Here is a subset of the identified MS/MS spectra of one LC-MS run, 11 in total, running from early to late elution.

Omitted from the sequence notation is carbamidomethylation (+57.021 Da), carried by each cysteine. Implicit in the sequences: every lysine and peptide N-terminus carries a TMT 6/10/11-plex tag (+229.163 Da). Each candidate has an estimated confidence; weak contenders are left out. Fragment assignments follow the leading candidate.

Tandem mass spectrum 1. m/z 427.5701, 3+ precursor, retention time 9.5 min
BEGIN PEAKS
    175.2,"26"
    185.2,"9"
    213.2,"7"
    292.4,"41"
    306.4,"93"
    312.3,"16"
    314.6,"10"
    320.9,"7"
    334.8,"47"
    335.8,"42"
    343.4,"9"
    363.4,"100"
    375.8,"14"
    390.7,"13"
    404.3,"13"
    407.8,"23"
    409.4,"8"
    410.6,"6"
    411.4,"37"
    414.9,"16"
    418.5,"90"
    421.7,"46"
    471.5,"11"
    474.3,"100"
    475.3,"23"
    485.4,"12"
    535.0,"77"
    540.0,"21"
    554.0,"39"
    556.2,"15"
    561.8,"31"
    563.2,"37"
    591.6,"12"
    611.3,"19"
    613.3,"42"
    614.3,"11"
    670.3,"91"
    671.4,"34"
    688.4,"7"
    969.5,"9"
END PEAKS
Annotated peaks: {"175.2": "y1 +R", "312.3": "y2 +H", "213.2": "y3^2 +I", "556.2": "y4 +M", "613.3": "y5 +G", "670.3": "y6 +G", "404.3": "y7^2 +H", "343.4": "b1 +I", "474.3": "b2 +M", "611.3": "b3 +H", "306.4": "b3^2", "334.8": "b4^2 +G", "363.4": "b5^2 +G", "969.5": "b7 +MI", "485.4": "b7^2", "554.0": "b8^2 +H", "421.7": "p-18^3", "475.3": "b2 isotope", "614.3": "y5 isotope", "671.4": "y6 isotope"}
Top hit: IMHGGMIHR
Conf.: 0.99
Close rivals: nothing close

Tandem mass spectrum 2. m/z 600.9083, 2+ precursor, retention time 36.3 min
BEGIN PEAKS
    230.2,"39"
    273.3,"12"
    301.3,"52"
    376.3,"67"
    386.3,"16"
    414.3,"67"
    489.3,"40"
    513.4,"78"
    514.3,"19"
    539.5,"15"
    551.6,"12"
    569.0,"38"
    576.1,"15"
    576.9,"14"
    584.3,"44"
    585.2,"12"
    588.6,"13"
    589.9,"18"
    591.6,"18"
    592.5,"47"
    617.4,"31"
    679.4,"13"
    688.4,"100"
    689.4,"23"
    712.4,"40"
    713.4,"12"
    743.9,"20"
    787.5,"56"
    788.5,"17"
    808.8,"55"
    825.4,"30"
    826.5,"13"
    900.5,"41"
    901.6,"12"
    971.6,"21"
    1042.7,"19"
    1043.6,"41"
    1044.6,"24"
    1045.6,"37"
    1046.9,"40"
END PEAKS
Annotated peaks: {"376.3": "y1 +K", "489.3": "y2 +L", "617.4": "y3 +Q", "688.4": "y4 +A", "787.5": "y5 +V", "900.5": "y6 +L", "301.3": "b1 +A", "414.3": "b2 +L", "513.4": "b3 +V", "584.3": "b4 +A", "712.4": "b5 +Q", "825.4": "b6 +L", "273.3": "a1", "386.3": "a2", "514.3": "b3 isotope", "585.2": "b4 isotope", "689.4": "y4 isotope", "713.4": "b5 isotope", "788.5": "y5 isotope", "826.5": "b6 isotope", "901.6": "y6 isotope"}
Top hit: ALVAQLK
Conf.: 0.99
Close rivals: nothing close

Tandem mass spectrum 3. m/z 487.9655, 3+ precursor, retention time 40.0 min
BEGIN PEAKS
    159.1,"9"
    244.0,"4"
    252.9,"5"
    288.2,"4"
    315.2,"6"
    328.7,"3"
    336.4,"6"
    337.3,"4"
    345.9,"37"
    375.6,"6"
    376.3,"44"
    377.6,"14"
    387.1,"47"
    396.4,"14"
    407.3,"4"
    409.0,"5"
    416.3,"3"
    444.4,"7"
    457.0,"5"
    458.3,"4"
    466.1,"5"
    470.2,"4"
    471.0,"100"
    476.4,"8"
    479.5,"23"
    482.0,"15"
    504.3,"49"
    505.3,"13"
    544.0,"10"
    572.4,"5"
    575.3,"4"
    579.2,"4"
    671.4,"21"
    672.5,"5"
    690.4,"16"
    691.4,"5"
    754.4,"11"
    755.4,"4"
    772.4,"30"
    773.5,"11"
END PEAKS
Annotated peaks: {"376.3": "y1 +K", "504.3": "y2 +Q", "690.4": "y3 +W", "345.9": "y3^2", "396.4": "y4^2 +T", "444.4": "b2 +IT", "572.4": "b3 +Q", "671.4": "b4 +V", "336.4": "b4^2", "772.4": "b5 +T", "387.1": "b5^2", "544.0": "b7^2 +WQ", "754.4": "b5-18", "471.0": "b6-18^2", "315.2": "a1", "416.3": "a2", "482.0": "p-18^3", "159.1": "imm. W", "505.3": "y2 isotope", "672.5": "b4 isotope", "691.4": "y3 isotope", "773.5": "b5 isotope"}
Top hit: ITQVTWQK
Conf.: 0.99
Close rivals: nothing close

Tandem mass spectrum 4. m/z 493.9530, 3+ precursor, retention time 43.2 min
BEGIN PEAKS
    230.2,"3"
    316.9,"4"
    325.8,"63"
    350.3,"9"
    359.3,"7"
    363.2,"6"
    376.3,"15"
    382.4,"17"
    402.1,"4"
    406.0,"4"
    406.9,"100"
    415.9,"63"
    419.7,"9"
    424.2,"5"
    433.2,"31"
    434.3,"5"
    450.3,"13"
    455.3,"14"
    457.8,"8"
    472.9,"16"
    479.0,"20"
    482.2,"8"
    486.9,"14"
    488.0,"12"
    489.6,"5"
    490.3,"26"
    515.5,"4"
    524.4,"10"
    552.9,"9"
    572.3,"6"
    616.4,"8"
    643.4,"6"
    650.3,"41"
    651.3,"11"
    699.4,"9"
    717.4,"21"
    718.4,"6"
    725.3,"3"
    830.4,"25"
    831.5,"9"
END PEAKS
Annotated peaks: {"376.3": "y1 +K", "490.3": "y3 +GG", "650.3": "y4 +C", "325.8": "y4^2", "382.4": "y5^2 +L", "616.4": "b4", "717.4": "b5 +T", "830.4": "b6 +L", "415.9": "b6^2", "524.4": "b8^2 +CG", "552.9": "b9^2 +G", "699.4": "b5-18", "350.3": "b5-18^2", "406.9": "b6-18^2", "486.9": "b7-18^2", "433.2": "y2 or y6^2", "651.3": "y4 isotope", "718.4": "b5 isotope", "831.5": "b6 isotope"}
Top hit: MALATLCGGK
Conf.: 0.99
Close rivals: nothing close

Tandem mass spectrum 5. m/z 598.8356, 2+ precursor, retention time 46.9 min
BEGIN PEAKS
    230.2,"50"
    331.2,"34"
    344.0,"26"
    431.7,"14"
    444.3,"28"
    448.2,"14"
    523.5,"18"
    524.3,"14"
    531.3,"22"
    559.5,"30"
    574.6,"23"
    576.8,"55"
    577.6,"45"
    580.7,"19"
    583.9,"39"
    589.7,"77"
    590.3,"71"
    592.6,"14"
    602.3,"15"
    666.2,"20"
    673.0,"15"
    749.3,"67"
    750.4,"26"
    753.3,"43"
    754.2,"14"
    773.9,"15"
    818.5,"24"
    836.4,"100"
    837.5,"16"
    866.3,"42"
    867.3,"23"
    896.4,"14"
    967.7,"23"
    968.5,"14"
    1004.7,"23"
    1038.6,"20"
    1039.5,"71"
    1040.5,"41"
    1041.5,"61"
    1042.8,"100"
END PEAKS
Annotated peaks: {"448.2": "y3 +SWR", "666.2": "y5 +AF", "753.3": "y6 +S", "866.3": "y7 +L", "331.2": "b1 +T", "444.3": "b2 +L", "531.3": "b3 +S", "602.3": "b4 +A", "749.3": "b5 +F", "836.4": "b6 +S", "818.5": "b6-18", "589.7": "p-18^2", "750.4": "b5 isotope", "754.2": "y6 isotope", "837.5": "b6 isotope", "867.3": "y7 isotope"}
Top hit: TLSAFSWR
Conf.: 0.99
Close rivals: nothing close

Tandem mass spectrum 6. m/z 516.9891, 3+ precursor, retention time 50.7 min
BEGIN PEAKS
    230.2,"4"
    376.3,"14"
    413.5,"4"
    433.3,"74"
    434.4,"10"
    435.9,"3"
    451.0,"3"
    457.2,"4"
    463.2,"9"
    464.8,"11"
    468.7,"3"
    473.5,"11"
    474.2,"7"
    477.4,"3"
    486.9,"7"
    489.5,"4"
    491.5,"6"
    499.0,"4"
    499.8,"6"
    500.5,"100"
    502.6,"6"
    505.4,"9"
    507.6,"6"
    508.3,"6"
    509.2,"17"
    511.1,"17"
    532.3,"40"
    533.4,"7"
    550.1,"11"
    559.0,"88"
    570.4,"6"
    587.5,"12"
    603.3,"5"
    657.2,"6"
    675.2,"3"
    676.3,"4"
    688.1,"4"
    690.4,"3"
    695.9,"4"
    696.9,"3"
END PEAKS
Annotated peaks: {"376.3": "y1 +K", "433.3": "y2 +G", "532.3": "y3 +V", "603.3": "y4 +A", "690.4": "y5 +S", "509.2": "b8^2", "559.0": "b9^2 +V", "587.5": "b10^2 +G", "464.8": "b7-18^2", "500.5": "b8-18^2", "550.1": "b9-18^2", "511.1": "p-18^3", "434.4": "y2 isotope", "533.4": "y3 isotope"}
Top hit: IVFVGNSAVGK
Conf.: 0.99
Close rivals: nothing close

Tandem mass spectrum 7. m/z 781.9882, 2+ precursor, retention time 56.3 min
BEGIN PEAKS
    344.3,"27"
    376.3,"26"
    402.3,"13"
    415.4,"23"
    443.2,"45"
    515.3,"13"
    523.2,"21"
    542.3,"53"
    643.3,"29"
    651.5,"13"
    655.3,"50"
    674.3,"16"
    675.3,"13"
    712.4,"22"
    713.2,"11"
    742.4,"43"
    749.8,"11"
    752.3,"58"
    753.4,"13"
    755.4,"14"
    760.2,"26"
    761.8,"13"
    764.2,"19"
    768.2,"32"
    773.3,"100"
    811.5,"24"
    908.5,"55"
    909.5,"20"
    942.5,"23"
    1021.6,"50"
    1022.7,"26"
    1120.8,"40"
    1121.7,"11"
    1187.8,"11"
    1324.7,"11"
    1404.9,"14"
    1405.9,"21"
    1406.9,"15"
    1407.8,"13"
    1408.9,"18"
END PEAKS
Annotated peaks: {"376.3": "y1 +K", "523.2": "y2 +F", "651.5": "y3 +Q", "752.3": "y4 +T", "908.5": "y6 +GV", "1021.6": "y7 +L", "1120.8": "y8 +V", "344.3": "b1 +N", "443.2": "b2 +V", "542.3": "b3 +V", "655.3": "b4 +L", "712.4": "b5 +G", "811.5": "b6 +V", "1187.8": "b9 +TQF", "773.3": "p-18^2", "713.2": "b5 isotope", "753.4": "y4 isotope", "909.5": "y6 isotope", "1022.7": "y7 isotope", "1121.7": "y8 isotope"}
Top hit: NVVLGVTQFK
Conf.: 0.99
Close rivals: nothing close

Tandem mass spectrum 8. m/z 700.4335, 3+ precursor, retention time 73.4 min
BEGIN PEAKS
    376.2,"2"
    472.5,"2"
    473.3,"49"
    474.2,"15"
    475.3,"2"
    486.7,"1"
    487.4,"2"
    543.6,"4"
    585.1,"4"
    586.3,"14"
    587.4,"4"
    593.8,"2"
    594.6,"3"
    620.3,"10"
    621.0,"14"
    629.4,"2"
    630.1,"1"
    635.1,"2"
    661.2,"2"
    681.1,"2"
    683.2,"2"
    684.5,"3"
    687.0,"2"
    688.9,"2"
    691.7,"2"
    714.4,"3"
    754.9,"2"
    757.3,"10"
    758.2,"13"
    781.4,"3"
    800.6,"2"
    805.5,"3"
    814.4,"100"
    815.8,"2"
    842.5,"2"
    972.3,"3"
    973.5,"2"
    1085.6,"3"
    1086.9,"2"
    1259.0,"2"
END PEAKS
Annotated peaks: {"376.2": "y1 +K", "473.3": "y2 +P", "586.3": "y3 +L", "714.4": "y4 +Q", "842.5": "y5 +Q", "1085.6": "b8", "593.8": "b9^2 +T", "629.4": "b10^2 +A", "757.3": "b12^2 +QQ", "814.4": "b13^2 +L", "620.3": "b10-18^2", "684.5": "b11-18^2", "474.2": "y2 isotope", "587.4": "y3 isotope"}
Top hit: TTLSIQVLTAQQLPK
Conf.: 0.99
Close rivals: nothing close

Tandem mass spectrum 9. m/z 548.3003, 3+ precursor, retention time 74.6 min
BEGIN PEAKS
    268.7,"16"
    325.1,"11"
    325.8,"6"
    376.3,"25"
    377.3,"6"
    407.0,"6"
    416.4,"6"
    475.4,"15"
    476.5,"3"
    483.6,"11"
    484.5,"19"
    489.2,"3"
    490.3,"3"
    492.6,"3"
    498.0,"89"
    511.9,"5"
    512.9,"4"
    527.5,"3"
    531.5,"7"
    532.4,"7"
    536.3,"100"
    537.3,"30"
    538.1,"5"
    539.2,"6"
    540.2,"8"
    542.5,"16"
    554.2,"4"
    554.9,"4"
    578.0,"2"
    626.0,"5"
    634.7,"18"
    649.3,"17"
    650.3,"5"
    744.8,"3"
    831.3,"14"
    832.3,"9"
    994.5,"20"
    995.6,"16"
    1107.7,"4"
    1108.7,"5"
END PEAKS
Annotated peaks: {"376.3": "y1 +K", "536.3": "y2 +C", "268.7": "y2^2", "649.3": "y3 +L", "325.1": "y3^2", "831.3": "b5", "994.5": "b6 +Y", "498.0": "b6^2", "1107.7": "b7 +L", "554.2": "b7^2", "634.7": "b8^2 +C", "542.5": "p-18^3", "377.3": "y1 isotope", "537.3": "y2 isotope", "650.3": "y3 isotope", "832.3": "b5 isotope", "995.6": "b6 isotope"}
Top hit: WPFGNYLCK
Conf.: 0.99
Close rivals: nothing close

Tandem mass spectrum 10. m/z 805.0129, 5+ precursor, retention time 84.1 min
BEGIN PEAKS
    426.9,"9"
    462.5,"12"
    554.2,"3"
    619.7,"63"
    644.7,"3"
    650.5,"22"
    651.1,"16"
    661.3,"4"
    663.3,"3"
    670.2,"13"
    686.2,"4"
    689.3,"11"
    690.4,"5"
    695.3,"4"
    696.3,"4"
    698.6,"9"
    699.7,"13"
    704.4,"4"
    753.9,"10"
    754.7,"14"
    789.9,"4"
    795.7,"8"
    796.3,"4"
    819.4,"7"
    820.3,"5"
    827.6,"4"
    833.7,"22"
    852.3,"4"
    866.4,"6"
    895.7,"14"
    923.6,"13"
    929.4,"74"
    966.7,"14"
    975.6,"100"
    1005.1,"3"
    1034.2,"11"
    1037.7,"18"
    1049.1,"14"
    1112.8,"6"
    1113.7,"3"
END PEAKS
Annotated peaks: {"698.6": "y13^2", "650.5": "y18^3", "699.7": "y19^3 +F", "1112.8": "y20^2 +Q", "689.3": "b4", "923.6": "b6 +YA", "619.7": "b9^2 +SNI", "462.5": "b6^2 or a2", "690.4": "b4 isotope"}
Top hit: EMAQYASNITSVLCQFPSQQIANILDSHAATLNR
Conf.: 0.90
Close rivals: nothing close

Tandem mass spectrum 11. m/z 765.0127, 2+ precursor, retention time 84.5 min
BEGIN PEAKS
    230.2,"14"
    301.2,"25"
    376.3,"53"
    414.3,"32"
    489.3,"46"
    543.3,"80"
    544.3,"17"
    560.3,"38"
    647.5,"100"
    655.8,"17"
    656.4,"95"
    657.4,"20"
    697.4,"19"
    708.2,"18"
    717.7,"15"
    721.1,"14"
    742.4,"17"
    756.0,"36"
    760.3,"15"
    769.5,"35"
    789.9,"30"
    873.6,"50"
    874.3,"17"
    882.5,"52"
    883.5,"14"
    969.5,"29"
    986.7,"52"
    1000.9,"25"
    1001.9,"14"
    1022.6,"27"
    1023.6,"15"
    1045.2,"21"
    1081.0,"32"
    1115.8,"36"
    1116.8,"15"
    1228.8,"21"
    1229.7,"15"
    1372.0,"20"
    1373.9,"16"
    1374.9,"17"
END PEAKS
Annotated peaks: {"376.3": "y1 +K", "489.3": "y2 +L", "560.3": "y3 +A", "647.5": "y4 +S", "873.6": "y6 +II", "986.7": "y7 +I", "1115.8": "y8 +E", "1228.8": "y9 +I", "301.2": "b1 +A", "414.3": "b2 +I", "543.3": "b3 +E", "656.4": "b4 +I", "769.5": "b5 +I", "882.5": "b6 +I", "969.5": "b7 +S", "742.4": "y5-18", "1022.6": "b8-18", "756.0": "p-18^2", "544.3": "b3 isotope", "657.4": "b4 isotope", "883.5": "b6 isotope", "1023.6": "b8-18 isotope", "1116.8": "y8 isotope", "1229.7": "y9 isotope"}
Top hit: AIEIIISALK
Conf.: 0.90
Close rivals: nothing close

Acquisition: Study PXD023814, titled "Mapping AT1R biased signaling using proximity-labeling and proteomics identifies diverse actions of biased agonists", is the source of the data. This sample is of Homo sapiens origin. The study maps proteins near the angiotensin II type 1 receptor (AT1R) after stimulation with six ligands of different bias (full agonist, partial agonist, G protein-biased and beta-arrestin-biased agonists) at 90 s, 10 min and 60 min, using APEX peroxidase proximity labeling in receptor-overexpressing cells. Biotinylated proteins were enriched and quantified by multiplexed TMT proteomics, with four independent experiments per time point. Doxycycline-induced AT1R-APEX cells, biotin-phenol/H2O2 labeling, TCA precipitation, streptavidin enrichment, LysC/trypsin on-bead digestion, SL-TMT labeling and pooling, Sep-Pak C18; Orbitrap Fusion / Fusion Lumos LC-MS/MS. Conditions of this sample: material: cells (streptavidin-enriched proximity-labeled proteins); genotype: doxycycline-inducible AT1R-APEX overexpression; extract: biotin-streptavidin enrichment; method: TMT multiplexed labeling, Orbitrap. enzyme=trypsin. Fragment ions were generated by CID. Fragment m/z values are accurate only to about 0.5.